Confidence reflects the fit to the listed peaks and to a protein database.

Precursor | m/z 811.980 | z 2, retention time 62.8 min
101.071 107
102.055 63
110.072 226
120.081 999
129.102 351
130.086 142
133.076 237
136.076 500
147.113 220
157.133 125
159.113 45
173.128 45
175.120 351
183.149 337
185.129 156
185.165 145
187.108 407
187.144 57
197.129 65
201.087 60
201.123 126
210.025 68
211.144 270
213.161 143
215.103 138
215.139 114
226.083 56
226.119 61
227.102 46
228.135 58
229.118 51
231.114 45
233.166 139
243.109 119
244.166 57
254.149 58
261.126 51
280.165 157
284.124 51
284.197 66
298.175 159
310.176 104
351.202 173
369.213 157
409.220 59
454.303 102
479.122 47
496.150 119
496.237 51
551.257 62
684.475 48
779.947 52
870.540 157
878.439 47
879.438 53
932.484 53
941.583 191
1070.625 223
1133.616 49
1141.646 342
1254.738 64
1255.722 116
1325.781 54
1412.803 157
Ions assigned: y1 175.120; y11 1141.646; a2 183.149; b2 211.144; y10 1070.625; y9 941.583; b4-H2O 351.202; b3 298.175; b4 369.213; b3-H2O 280.165; y8 870.540; y14 1412.803; internal AVL 284.197; y12 1254.738; imm. E 102.055; y13 1325.781; y6 684.475
Shortlist:
1. PLSALAEAGEAVLLLR - very strong
Mods: none
Theoretical neutral mass: 1621.9403 Da
Bonds covered: 9 of 15
From protein: Uncharacterized protein KIAA2013 (KIAA2013, Q8IYS2)
Organism: Homo sapiens
Residues the ladder does not order: P1-L2, G9-E10, A11-L15

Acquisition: Sample species: Homo sapiens. Sample conditions: material: ejaculated spermatozoa. Cleavage enzyme: trypsin. Peptides were fragmented with HCD.